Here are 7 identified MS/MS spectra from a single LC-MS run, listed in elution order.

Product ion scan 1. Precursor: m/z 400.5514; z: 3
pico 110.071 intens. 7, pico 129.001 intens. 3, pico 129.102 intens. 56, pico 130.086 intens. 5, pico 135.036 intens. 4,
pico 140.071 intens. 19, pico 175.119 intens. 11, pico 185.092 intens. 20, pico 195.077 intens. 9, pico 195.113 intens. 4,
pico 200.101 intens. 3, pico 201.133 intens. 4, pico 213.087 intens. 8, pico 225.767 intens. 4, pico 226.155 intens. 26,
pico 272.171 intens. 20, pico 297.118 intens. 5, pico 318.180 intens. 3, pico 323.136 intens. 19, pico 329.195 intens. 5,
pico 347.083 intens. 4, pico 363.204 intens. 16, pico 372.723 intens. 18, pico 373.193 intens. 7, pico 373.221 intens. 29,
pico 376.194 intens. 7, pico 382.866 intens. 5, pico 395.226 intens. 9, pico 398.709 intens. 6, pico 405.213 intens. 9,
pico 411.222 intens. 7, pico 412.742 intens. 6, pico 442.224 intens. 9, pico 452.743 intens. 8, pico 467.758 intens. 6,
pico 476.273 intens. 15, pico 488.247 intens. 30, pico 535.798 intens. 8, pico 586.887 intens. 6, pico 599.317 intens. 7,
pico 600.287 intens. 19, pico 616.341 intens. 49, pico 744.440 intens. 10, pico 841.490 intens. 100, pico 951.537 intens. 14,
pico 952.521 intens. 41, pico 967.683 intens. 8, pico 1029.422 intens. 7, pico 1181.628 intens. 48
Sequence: ETQPKKDTPR (0.99)
From protein: Elongation factor 1-gamma (EEF1G, P26641)
Annotated peaks: y1 175.119; y2 272.171; y3 373.221; y4 488.247; y5 616.341; y6 744.440; y6++ 372.723; y7 841.490; y9++ 535.798; y5-NH3 599.317; y8-H2O 951.537; y8-NH3 952.521; y8-H2O++ 476.273; b2-H2O 213.087; b7-H2O++ 405.213; internal PK 226.155

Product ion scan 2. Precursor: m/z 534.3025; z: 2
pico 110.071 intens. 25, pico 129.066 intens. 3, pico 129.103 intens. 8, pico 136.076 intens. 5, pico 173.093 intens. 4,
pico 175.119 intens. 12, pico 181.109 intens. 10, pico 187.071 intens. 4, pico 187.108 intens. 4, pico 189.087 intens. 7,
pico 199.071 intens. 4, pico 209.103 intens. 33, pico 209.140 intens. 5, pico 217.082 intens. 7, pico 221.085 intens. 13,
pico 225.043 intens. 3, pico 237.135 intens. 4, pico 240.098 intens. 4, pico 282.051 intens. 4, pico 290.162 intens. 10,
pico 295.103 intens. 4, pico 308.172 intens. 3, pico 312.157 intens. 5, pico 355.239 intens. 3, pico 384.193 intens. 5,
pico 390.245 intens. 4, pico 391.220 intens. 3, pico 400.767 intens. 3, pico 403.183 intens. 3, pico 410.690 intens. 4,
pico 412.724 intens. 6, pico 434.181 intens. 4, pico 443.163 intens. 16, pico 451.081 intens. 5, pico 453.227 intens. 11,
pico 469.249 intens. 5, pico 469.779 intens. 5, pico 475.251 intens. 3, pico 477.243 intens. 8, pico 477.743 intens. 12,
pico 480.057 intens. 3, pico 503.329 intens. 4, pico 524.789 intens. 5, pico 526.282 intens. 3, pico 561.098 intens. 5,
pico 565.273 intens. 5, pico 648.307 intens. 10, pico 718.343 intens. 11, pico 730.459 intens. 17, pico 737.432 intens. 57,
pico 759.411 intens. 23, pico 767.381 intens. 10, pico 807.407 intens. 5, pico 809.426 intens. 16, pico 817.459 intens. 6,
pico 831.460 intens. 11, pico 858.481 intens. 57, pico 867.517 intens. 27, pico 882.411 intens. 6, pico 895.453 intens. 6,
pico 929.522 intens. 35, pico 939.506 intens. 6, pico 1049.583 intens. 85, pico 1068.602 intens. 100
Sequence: EAHNILSKR (0.90)
From protein: RNA polymerase II subunit A C-terminal domain phosphatase SSU72 (SSU72, Q9NP77)
Annotated peaks: y1 175.119; y3 390.245; y4 503.329; y6 730.459; y7 867.517; y8++ 469.779; b5 565.273; b4-H2O 434.181; a2 173.093; imm H 110.071

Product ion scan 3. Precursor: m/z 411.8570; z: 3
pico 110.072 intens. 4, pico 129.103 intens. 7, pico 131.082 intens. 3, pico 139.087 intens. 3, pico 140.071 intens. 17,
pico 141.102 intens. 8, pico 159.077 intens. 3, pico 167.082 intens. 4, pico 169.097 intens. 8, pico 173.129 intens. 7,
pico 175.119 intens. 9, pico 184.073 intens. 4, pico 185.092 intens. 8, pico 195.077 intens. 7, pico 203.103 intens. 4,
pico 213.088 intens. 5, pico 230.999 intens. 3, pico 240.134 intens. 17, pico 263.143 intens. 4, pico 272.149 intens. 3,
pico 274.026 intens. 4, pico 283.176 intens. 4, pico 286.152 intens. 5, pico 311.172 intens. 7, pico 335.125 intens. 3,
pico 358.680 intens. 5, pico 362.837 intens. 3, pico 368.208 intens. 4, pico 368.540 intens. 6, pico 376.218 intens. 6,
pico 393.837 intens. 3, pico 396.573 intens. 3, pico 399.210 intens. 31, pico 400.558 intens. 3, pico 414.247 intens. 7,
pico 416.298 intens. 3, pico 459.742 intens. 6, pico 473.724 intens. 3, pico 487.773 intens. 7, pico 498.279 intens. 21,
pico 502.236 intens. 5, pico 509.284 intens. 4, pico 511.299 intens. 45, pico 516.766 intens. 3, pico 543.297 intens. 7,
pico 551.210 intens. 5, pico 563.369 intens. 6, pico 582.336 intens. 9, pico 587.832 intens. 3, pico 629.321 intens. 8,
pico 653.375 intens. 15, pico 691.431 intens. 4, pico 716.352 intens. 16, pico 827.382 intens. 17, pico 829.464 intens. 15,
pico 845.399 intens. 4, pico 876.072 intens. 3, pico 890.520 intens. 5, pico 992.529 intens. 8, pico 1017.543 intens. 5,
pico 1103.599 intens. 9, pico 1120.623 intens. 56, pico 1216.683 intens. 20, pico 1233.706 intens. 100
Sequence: ETGTESMVSHR (0.99)
Annotated peaks: y1 175.119; y3 399.210; y4 498.279; y5 629.321; y6 716.352; y6++ 358.680; y7 845.399; y8++ 473.724; y9++ 502.236; y7-H2O 827.382; b2-H2O 213.088; a2 203.103; imm H 110.072
Apparently also in the isolation window: REKEQFRKL/3 at m/z 411.91, with b2 286.152; b3 414.247; y3 416.298; y4 563.369; y5 691.431

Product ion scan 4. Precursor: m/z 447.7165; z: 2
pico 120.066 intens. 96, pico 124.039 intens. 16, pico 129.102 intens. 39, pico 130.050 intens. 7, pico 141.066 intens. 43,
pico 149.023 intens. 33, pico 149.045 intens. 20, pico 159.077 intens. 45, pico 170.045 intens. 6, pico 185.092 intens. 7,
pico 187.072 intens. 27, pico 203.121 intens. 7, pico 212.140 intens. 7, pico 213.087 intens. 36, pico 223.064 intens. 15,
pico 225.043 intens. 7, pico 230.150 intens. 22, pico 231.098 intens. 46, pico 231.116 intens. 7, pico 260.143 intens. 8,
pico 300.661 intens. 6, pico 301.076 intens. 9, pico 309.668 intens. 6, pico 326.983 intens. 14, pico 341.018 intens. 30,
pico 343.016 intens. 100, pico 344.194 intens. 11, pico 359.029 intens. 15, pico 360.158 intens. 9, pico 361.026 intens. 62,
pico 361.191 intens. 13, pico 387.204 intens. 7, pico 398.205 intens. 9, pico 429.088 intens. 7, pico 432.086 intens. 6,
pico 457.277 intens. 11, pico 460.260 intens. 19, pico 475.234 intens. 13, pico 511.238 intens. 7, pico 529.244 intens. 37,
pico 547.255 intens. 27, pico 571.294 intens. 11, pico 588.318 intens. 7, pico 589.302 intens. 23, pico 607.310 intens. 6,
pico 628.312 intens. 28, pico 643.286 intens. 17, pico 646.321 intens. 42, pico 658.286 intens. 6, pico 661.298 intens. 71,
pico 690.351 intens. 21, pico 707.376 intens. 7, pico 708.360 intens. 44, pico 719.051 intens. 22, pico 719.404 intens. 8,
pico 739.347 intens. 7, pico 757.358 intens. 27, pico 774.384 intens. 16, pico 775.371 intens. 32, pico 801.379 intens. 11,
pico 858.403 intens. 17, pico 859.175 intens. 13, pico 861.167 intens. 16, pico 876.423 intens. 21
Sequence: GETKMVET (0.99)
From protein: Immunoglobulin J chain (JCHAIN, P01591)
Annotated peaks: y1 120.066; y5 607.310; y6 708.360; b2 187.072; b5 547.255; b6 646.321; b7 775.371; y2-H2O 231.098; y5-H2O 589.302; y6-H2O 690.351; b4-H2O 398.205; b5-H2O 529.244; b6-H2O 628.312; b7-H2O 757.358; a2 159.077; internal MVE 360.158; internal TKM 361.191; internal TKMV 460.260

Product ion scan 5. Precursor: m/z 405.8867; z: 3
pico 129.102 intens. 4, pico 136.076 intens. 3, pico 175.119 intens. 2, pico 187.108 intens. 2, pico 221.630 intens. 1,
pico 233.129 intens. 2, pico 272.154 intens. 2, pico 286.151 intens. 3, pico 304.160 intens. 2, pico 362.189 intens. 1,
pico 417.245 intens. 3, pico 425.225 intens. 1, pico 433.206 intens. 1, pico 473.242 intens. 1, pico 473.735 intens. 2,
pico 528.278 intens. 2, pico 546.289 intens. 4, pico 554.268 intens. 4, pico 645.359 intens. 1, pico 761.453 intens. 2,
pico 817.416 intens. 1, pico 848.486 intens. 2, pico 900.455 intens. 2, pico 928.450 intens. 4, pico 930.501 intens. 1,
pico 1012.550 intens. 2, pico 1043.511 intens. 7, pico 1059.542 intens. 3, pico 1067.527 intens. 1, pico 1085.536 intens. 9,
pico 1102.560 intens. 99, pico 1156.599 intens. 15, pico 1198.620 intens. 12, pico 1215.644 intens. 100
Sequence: REREVEERL (0.90)
From protein: Eukaryotic translation initiation factor 4B (EIF4B, P23588)
Annotated peaks: y3 417.245; y4 546.289; y5 645.359; y7 930.501; y8 1059.542; b2 286.151; b3++ 221.630; b7 928.450; y4-H2O 528.278; b3-NH3 425.225; b4-NH3 554.268; b8-NH3 1067.527; a7 900.455; precursor 1215.644

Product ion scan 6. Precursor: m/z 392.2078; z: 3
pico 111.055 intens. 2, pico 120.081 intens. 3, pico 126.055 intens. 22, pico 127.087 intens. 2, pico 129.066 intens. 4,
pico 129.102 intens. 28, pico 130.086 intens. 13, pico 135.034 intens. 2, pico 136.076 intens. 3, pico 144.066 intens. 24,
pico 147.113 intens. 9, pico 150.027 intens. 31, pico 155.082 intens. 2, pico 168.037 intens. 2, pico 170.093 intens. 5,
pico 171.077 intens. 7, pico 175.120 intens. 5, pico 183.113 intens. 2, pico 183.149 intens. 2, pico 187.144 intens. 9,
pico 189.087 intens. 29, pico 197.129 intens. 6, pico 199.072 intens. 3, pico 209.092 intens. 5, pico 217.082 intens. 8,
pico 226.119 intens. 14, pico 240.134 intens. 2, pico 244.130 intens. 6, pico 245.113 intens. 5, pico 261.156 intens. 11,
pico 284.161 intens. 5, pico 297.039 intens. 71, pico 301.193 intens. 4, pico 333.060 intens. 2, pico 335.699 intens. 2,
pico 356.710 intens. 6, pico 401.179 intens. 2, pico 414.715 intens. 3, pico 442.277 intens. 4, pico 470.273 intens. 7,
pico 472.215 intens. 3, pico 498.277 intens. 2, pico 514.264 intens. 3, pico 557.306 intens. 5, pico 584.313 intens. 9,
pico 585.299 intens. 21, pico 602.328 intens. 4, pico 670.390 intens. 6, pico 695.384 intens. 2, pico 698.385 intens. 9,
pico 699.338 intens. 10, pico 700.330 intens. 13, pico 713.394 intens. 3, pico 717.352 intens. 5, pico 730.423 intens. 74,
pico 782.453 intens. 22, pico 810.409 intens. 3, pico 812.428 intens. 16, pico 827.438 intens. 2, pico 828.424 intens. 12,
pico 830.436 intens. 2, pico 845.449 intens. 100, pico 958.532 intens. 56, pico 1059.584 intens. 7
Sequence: DTIDERAINK (0.99)
Annotated peaks: y1 147.113; y2 261.156; y5++ 301.193; y6 730.423; y7 845.449; y8 958.532; y9 1059.584; b2 217.082; y1-H2O 129.102; y1-NH3 130.086; y2-NH3 244.130; y6-NH3 713.394; y6-H2O++ 356.710; y7-H2O 827.438; y7-NH3 828.424; y7-NH3++ 414.715; b2-H2O 199.072; a2 189.087; internal DER 401.179; internal ERAI 470.273; internal DERA 472.215; internal IDER 514.264

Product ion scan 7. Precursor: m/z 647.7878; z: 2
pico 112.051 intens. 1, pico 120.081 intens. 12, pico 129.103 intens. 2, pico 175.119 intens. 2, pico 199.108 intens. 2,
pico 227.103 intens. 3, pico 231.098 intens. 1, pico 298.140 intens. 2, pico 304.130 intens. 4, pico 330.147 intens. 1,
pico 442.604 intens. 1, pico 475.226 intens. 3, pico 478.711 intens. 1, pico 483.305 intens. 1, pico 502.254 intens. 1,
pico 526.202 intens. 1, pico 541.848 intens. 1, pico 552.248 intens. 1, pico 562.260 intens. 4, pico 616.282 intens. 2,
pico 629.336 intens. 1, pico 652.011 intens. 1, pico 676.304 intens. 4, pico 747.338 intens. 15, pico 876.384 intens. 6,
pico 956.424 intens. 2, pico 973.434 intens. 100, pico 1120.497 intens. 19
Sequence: SSFPEANSGNER (0.99)
From protein: Tectonic-1 (TCTN1, Q2MV58)
Annotated peaks: y1 175.119; y4 475.226; y5 562.260; y6 676.304; y7 747.338; y8 876.384; y9 973.434; y10 1120.497; y9-NH3++ 478.711; y10-NH3++ 552.248; b3-H2O 304.130; internal PE-CO 199.108; internal PE 227.103; internal PEA 298.140; imm F 120.081

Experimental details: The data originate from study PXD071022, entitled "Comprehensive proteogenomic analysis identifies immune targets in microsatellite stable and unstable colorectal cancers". Taxon: Homo sapiens. The sample: material: primary tumor tissue (colon); clinical group: colorectal adenocarcinoma; extract: HLA class I peptides (W6/32 immunoprecipitation). The samples were not digested with a protease. Tandem mass spectra were obtained on Orbitrap Ascend.